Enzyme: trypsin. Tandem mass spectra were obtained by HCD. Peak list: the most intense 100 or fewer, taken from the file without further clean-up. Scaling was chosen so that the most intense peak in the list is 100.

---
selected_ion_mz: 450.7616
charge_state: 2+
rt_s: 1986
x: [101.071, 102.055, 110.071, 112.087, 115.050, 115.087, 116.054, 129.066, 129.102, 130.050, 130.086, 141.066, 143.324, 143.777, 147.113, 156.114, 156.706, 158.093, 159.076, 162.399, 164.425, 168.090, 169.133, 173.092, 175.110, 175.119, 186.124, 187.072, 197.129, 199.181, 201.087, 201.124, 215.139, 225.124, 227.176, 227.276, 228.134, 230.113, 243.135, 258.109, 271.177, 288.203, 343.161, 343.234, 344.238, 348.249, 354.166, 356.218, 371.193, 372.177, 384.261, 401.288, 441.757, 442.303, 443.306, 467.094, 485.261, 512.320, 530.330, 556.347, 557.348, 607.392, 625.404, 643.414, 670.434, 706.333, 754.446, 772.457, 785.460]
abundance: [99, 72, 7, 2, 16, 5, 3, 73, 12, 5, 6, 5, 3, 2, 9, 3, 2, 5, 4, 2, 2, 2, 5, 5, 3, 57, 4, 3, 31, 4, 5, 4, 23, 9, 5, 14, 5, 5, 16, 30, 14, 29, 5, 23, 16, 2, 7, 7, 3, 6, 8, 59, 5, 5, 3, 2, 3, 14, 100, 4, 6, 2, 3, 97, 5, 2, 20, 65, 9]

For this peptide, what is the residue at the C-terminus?
R = arginine.

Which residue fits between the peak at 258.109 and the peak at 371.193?
For a gap of 113.084, the match is leucine or isoleucine (L/I), with residue mass 113.084.

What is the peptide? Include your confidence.
GAELELLR (very strong, 99%)

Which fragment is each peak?
- y(1), 175.119
- y(2), 288.203
- y(3), 401.288
- y(4), 530.330
- y(5), 643.414
- y(6), 772.457
- b(2), 129.066
- b(3), 258.109
- b(4), 371.193
- y(1)-NH3, 158.093
- y(2)-NH3, 271.177
- y(3)-NH3, 384.261
- y(4)-H2O, 512.320
- y(5)-H2O, 625.404
- y(6)-H2O, 754.446
- a(2), 101.071
- a(3), 230.113
- p-H2O^2+, 441.757
- AE-CO internal, 173.092
- LL-CO internal, 199.181
- AE internal, 201.087
- EL-CO internal, 215.139
- EL-H2O internal, 225.124
- LL internal, 227.176
- EL internal, 243.135
- ELE-H2O internal, 354.166
- LEL internal, 356.218
- ELE internal, 372.177
- ELEL internal, 485.261
- imm E, 102.055
- imm R-NH3, 112.087

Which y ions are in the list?
y1, y2, y3, y4, y5 and y6.

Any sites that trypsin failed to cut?
No site was missed.